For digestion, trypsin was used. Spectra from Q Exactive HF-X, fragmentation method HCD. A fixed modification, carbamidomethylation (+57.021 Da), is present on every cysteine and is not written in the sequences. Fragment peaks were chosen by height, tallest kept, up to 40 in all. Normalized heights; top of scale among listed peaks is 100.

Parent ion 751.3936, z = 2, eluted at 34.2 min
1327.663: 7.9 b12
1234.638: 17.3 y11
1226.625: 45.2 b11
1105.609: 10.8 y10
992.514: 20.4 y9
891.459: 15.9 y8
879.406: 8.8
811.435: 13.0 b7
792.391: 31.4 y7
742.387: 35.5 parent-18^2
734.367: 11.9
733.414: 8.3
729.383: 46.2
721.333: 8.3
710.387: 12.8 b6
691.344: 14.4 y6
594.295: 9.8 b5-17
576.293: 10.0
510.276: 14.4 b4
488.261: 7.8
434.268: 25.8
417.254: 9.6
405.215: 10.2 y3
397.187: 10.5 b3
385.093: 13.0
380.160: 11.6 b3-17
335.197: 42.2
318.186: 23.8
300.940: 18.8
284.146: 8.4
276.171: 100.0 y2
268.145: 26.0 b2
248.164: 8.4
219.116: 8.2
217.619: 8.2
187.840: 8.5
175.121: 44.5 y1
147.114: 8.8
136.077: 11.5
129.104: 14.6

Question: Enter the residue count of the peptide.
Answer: Peptide length = 13 residues.

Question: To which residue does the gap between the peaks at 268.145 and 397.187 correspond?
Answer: A difference of 129.042 is observed; it matches glutamate (E), residue mass 129.043.

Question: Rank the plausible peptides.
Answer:
  [Gln->pyro-Glu]-QREITVTGTQETR (prob. 0.99)